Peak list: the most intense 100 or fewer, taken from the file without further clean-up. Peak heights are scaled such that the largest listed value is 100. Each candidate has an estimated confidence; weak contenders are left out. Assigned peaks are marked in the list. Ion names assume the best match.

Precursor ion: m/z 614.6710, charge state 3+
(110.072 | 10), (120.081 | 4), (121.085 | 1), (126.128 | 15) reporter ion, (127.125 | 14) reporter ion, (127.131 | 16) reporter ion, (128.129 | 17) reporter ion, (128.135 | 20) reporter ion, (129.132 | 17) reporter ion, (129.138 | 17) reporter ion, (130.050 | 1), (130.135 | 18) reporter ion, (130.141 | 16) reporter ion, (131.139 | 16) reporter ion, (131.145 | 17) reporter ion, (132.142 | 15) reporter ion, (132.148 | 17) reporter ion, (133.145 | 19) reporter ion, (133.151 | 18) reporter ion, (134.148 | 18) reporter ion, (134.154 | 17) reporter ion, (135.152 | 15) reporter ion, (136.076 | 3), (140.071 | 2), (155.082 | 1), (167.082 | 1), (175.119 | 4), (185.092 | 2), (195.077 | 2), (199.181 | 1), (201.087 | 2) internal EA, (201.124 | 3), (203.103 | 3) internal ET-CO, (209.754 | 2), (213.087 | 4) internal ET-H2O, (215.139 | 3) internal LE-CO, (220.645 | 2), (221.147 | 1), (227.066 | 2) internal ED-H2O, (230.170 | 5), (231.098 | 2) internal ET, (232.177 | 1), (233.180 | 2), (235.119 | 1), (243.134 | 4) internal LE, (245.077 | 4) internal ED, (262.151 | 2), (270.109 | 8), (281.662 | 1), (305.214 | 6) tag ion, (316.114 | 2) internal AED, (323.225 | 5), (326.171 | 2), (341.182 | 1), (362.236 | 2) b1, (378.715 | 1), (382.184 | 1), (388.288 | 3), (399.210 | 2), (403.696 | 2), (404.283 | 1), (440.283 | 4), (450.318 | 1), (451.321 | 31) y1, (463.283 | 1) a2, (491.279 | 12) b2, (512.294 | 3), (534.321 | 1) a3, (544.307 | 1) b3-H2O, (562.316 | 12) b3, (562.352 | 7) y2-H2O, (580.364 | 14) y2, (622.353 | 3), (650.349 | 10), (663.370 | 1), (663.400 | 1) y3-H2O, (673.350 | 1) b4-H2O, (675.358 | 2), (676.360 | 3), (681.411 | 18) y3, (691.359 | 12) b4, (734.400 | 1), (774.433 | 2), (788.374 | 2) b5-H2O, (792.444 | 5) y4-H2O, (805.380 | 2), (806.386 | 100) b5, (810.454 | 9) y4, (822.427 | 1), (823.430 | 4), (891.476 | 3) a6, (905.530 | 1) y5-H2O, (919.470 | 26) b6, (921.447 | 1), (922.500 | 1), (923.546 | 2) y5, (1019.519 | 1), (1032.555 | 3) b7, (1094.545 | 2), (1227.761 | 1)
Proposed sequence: [TMTpro]-GEAEDILETEK[TMTpro] - 99%
Mods: a TMTpro tag on the N-terminus and a TMTpro tag on K11 | Calculated mass: 1840.9915 Da | Cleavages seen: 10 of 10 | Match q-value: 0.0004 | Organism: Homo sapiens | Observed mass: 1840.991 Da | Order taken from the database: none

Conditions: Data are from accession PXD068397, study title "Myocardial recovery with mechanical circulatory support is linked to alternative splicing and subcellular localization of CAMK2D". The analysed material came from Homo sapiens. The digestion used trypsin. Instrument = Q Exactive HF-X. Note that fragments of known charge are reported as if singly charged.